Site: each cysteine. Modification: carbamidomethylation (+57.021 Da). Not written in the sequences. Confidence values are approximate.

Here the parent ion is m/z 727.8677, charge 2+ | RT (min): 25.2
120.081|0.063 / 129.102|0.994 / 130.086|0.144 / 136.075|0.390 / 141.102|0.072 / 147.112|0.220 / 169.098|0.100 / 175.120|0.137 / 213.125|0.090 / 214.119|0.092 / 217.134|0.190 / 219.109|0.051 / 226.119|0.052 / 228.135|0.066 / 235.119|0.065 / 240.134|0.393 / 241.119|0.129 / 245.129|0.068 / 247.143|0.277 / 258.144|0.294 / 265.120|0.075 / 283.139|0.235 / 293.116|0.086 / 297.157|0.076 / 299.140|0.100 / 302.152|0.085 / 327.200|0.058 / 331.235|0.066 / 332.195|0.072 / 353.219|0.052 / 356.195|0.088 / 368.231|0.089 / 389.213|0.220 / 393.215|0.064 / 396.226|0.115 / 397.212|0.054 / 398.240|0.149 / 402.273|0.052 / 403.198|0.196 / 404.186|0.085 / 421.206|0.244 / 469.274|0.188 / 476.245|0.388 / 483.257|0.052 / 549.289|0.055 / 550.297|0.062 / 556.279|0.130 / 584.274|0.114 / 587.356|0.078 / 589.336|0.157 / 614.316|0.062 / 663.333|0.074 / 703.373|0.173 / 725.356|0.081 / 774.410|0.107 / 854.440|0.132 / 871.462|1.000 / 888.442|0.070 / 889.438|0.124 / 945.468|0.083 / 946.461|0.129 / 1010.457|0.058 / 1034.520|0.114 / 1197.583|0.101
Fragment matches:
y1-18: 129.102
y1-17: 130.086
Y immonium: 136.075
PA-28 internal: 141.102
y1: 147.112
PA internal: 169.098
NL internal: 228.135
b2-18: 240.134
b2-17: 241.119
b2: 258.144
PAN internal: 283.139
y3: 332.195
y4: 389.213
a3: 393.215
PANL internal: 396.226
b3-18: 403.198
b3-17: 404.186
b3: 421.206
y5: 476.245
PANLS internal: 483.257
a4: 556.279
b4: 584.274
y6: 589.336
y7: 703.373
y8: 774.410
y9-17: 854.440
y9: 871.462
y10: 1034.520
y11: 1197.583
ID: KEYYPANLSGGQK
Chance of being right: 99%
Mods: none
Chemical formula: C65H99N17O21
Theoretical neutral mass: 1453.7201 Da
Bond coverage: 10 of 12
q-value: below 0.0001
Source protein: D-methionine ABC transporter, ATP-binding protein (metN, B4F244)
Location: 134-146

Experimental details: Organisms in this study: Candida albicans and Proteus mirabilis HI4320. Experimental condition: strain: HI4320; medium: KBM cell culture medium; treatment: none (unconditioned medium); time: 5 h. The proteins underwent trypsin digestion. Acquisition instrument: Q Exactive HF.